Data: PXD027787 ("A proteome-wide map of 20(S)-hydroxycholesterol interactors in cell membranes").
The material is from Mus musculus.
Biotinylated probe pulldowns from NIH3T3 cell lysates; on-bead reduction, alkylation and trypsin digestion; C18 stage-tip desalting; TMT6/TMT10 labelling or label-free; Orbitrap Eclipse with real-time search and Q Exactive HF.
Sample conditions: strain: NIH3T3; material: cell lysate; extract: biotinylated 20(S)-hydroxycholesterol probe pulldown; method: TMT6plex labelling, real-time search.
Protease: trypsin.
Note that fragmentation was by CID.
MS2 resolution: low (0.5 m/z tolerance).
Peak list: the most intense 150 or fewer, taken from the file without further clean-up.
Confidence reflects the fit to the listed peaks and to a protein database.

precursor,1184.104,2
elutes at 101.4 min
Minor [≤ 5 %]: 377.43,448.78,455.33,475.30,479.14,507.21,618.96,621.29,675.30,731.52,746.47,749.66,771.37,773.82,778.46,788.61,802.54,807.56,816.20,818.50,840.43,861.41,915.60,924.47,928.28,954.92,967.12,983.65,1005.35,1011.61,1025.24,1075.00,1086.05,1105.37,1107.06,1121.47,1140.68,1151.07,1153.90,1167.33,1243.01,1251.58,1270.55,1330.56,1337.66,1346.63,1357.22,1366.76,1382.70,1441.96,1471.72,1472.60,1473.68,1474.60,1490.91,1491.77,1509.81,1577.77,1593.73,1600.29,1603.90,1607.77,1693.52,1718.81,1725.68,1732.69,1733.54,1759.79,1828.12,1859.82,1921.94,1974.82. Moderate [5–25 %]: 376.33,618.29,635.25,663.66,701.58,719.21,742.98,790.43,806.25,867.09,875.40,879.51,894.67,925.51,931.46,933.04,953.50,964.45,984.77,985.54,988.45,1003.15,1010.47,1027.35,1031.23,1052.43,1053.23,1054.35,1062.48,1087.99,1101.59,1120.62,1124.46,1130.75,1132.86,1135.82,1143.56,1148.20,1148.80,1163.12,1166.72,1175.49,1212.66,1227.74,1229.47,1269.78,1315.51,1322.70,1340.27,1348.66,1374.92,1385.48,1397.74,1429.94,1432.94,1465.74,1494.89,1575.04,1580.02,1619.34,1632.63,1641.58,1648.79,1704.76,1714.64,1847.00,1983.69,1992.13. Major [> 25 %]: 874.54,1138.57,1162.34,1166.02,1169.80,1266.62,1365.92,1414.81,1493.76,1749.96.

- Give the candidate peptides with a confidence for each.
  [TMT6plex]-SEGDTAYGQQVQPNTWK[TMT6plex] (confidence 99%)

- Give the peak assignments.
  y5 = 874.54 | b12 = 1493.76 | y13 = 1749.96 | y10 = 1414.81 | b9 = 1138.57 | b10 = 1266.62 | b16 = 1992.13 | b6 = 790.43 | y7 = 1101.59 | b7 = 953.50 | a7 = 925.51 | y1 = 376.33 | a12 = 1465.74 | y12 = 1648.79 | b4 = 618.29 | y5 isotope = 875.40 | y8-NH3 = 1212.66 | b11-NH3 = 1348.66 | b9-H2O = 1120.62 | b12 isotope = 1494.89 | y14-H2O = 1847.00 | y10-NH3 = 1397.74 | b14 = 1704.76 | b8 = 1010.47 | y11 = 1577.77 | a3 = 475.30 | a11 = 1337.66 | b8 isotope = 1011.61 | y1 isotope = 377.43 | y15 = 1921.94

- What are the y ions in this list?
  y1, y5, y7, y10, y11, y12, y13 and y15.

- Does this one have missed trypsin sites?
  Missed sites: 0.

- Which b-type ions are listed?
  b4, b6, b7, b8, b9, b10, b12, b14 and b16.